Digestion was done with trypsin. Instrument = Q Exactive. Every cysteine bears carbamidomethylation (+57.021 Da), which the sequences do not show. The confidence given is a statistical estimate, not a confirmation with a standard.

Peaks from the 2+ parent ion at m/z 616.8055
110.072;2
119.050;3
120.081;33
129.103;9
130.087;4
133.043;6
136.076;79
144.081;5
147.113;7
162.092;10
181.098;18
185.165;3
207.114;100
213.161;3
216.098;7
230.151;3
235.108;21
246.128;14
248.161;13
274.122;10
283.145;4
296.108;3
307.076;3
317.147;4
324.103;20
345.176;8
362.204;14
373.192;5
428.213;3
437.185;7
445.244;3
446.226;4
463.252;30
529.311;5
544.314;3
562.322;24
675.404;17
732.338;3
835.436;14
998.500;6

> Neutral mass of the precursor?
Evaluating 2 × (m/z − 1.00728) gives 1231.596 Da.

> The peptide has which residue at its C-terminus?
Lysine, symbol K.

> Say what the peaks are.
y1 +K = 147.113, y2 +T = 248.161, y3 +N = 362.204, y4 +T = 463.252, y5 +V = 562.322, y6 +I = 675.404, y7 +C = 835.436, y8 +Y = 998.500, b2 +SF = 235.108, y1-H2O = 129.103, y1-NH3 = 130.087, y2-H2O = 230.151, y3-NH3 = 345.176, y4-H2O = 445.244, y4-NH3 = 446.226, y5-H2O = 544.314, a2 = 207.114, int(IV-CO) = 185.165, int(IV) = 213.161, int(TN) = 216.098, int(CI-CO) = 246.128, int(CI) = 274.122, int(YC-CO) = 296.108, int(TNT) = 317.147, int(YC) = 324.103, int(CIV) = 373.192, int(YCI) = 437.185, imm F = 120.081, imm C(cam) = 133.043, imm Y = 136.076

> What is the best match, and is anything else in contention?
SFYCIVTNTK
Confidence: 0.99